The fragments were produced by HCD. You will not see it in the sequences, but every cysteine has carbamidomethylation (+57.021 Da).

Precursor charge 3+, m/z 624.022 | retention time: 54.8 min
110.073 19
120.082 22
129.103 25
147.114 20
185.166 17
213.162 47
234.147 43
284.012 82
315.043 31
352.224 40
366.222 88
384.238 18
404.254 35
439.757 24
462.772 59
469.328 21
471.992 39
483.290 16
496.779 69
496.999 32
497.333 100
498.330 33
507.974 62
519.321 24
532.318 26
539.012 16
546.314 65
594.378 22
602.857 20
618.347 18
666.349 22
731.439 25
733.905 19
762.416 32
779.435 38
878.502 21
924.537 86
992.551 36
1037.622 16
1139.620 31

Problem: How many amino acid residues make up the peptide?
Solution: A total of 17 residues.

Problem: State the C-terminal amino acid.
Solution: K, lysine.

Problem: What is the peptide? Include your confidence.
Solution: RGAVLPHFNVLFDGLSK (prob. 0.99)

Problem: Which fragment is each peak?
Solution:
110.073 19 immonium H
120.082 22 immonium F
129.103 25 y1-H2O
147.114 20 y1
185.166 17 int(VL-CO)
213.162 47 int(VL)
234.147 43 y2
284.012 82 ?
315.043 31 ?
352.224 40 ?
366.222 88 b7++
384.238 18 b4
404.254 35 y4
439.757 24 b8++
462.772 59 ?
469.328 21 ?
471.992 39 ?
483.290 16 ?
496.779 69 b9++
496.999 32 ?
497.333 100 ?
498.330 33 ?
507.974 62 ?
519.321 24 ?
532.318 26 ?
539.012 16 ?
546.314 65 b10++
594.378 22 b6
602.857 20 b11++
618.347 18 precursor-NH3+++
666.349 22 y6
731.439 25 b7
733.905 19 b13++
762.416 32 b14++
779.435 38 y7
878.502 21 b8
924.537 86 ?
992.551 36 b9
1037.622 16 ?
1139.620 31 y10

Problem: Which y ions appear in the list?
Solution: y1, y2, y4, y6, y7 and y10.

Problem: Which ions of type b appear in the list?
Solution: b4, b6, b7, b8, b9, b10, b11, b13 and b14.

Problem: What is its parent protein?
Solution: Protein VAC14 homolog (VAC14, Q08AM6), residues 125 to 141.

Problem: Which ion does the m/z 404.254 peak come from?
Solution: At m/z 404.254 the ion is y4, which denotes the last 4 residues (GLSK), charge 1+.